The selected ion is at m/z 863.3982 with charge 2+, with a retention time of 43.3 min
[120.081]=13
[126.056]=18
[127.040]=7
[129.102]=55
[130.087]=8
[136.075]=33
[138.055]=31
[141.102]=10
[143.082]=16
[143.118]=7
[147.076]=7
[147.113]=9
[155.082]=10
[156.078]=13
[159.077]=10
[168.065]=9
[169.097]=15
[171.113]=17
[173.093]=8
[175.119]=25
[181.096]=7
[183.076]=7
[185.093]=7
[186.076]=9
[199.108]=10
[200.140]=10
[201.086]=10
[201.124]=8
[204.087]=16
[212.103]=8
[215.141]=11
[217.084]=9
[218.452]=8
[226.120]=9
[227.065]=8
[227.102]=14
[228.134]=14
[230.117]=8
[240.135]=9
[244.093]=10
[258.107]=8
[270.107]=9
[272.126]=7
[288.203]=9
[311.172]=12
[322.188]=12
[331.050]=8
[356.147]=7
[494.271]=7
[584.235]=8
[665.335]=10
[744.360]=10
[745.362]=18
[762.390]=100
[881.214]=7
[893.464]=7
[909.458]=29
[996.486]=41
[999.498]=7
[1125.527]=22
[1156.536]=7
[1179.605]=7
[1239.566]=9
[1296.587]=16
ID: AAEGTGNESFPGNATFR
Assignment confidence: 99%
PTMs: none | Error: +3.7 ppm | Share of listed intensity explained: 38% | Cleavages seen: 12 of 16 | Measured neutral mass: 1724.782 Da | Residues whose order the peaks leave open: G4-T5, G12-N13, A14-T15
Peaks accounted for:
175.119 y(1)
322.188 y(2)
494.271 y(4)
665.335 y(6)
762.390 y(7)
909.458 y(8)
996.486 y(9)
1125.527 y(10)
1239.566 y(11)
1296.587 y(12)
143.082 b(2)
272.126 b(3)
745.362 y(7)-NH3
584.235 b(7)-NH3
258.107 internal-AEG
120.081 immonium F

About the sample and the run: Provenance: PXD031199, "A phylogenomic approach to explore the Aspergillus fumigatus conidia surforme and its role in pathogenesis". Sample conditions: material: conidial surface peptides (trypsin shaving); medium: potato dextrose agar. Digestion was done with trypsin. The instrument was Q Exactive HF.